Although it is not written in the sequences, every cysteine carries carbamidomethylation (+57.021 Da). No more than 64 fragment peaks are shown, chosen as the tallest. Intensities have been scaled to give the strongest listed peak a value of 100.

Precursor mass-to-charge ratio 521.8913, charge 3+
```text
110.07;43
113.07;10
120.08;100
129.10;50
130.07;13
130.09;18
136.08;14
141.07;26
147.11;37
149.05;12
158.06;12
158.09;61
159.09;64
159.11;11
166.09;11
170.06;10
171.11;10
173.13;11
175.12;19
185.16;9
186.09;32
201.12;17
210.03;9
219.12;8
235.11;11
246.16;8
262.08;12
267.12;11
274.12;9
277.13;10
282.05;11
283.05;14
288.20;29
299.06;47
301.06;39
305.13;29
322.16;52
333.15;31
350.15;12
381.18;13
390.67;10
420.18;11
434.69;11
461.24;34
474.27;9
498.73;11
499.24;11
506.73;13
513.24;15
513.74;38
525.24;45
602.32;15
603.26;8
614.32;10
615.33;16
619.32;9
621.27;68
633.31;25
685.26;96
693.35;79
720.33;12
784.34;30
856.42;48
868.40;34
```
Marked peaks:
m/z 120.08: imm F
m/z 129.10: y(1)-H2O
m/z 130.09: y(1)-NH3
m/z 147.11: y(1)
m/z 158.09: a(2)
m/z 186.09: b(2)
m/z 333.15: b(3)
m/z 381.18: y(3)
m/z 420.18: b(4)
m/z 461.24: y(5)-CH4SO
m/z 525.24: y(5)
m/z 621.27: y(6)-CH4SO
m/z 633.31: b(6)
m/z 685.26: y(6)
m/z 784.34: y(7)
Possible identities:
  NAFSVNM(+15.99)VCGSSM(+15.99)K (0.99)
PTMs: oxidation on M7 and oxidation on M13
Theoretical neutral mass: 1562.6527 Da
Precursor error: -0.4 ppm
Matched intensity: 41%
Backbone bonds with an ion: 9 of 13
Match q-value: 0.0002
Observed mass: 1562.652 Da
Order not shown by the fragments: N1-A2, V5-N6, G10-S11, S12-M13

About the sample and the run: Sample conditions: organism: Helicobacter pylori. The proteins were cleaved with trypsin.